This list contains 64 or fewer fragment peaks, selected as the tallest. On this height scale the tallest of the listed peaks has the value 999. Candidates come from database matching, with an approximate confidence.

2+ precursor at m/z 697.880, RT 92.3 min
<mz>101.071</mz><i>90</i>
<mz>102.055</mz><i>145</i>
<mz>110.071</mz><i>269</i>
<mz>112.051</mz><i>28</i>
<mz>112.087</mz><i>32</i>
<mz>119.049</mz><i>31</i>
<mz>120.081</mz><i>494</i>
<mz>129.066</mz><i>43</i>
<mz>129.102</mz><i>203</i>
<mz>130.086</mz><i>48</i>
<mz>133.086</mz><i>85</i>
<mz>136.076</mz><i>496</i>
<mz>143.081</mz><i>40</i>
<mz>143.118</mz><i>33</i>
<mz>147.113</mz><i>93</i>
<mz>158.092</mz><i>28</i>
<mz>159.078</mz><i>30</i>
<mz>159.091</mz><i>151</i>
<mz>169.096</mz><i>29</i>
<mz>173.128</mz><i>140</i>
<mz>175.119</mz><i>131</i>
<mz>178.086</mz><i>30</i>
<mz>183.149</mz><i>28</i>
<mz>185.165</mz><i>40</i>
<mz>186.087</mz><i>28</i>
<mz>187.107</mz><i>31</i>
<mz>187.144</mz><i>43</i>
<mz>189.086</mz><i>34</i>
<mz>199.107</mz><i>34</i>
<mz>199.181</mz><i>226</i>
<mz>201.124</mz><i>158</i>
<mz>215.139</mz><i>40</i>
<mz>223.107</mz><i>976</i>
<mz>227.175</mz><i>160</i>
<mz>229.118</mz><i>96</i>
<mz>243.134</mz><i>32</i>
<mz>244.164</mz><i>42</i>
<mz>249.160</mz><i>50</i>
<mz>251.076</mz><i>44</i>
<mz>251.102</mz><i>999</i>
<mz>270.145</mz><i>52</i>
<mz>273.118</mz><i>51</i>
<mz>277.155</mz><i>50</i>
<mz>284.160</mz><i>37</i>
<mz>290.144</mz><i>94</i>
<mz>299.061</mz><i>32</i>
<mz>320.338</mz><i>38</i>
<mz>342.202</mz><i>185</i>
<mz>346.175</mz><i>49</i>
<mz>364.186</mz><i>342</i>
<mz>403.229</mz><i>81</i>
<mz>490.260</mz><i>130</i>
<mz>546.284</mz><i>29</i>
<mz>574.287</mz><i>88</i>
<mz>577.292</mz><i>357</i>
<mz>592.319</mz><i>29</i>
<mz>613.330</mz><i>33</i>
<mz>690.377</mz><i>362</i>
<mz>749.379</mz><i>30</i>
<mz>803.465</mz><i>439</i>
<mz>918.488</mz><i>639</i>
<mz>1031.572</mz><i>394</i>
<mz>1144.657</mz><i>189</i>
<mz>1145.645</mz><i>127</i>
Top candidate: SYLLDLLSSIRD, probability 0.99
Modified residues: none | Elemental formula: C62H103N15O21 | Explained intensity: 71% | Bond coverage: 9 of 11 | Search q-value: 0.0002 | Neutral mass: 1393.745 Da
Identified fragments: 290.144 -> y2, 403.229 -> y3, 490.260 -> y4, 577.292 -> y5, 690.377 -> y6, 803.465 -> y7, 918.488 -> y8, 1031.572 -> y9, 1144.657 -> y10, 251.102 -> b2, 364.186 -> b3, 273.118 -> y2-17, 346.175 -> b3-18, 574.287 -> b5-18, 223.107 -> a2, 173.128 -> internal LS-28, 199.181 -> internal LL-28, 201.124 -> internal LS, 227.175 -> internal LL, 229.118 -> internal LD, 249.160 -> internal YL-28, 277.155 -> internal YL, 342.202 -> internal LLD, 112.087 -> immonium R-17, 136.076 -> immonium Y

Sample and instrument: Biological source: Drosophila melanogaster. The enzyme used for digestion was trypsin. Instrument: Q Exactive, HCD.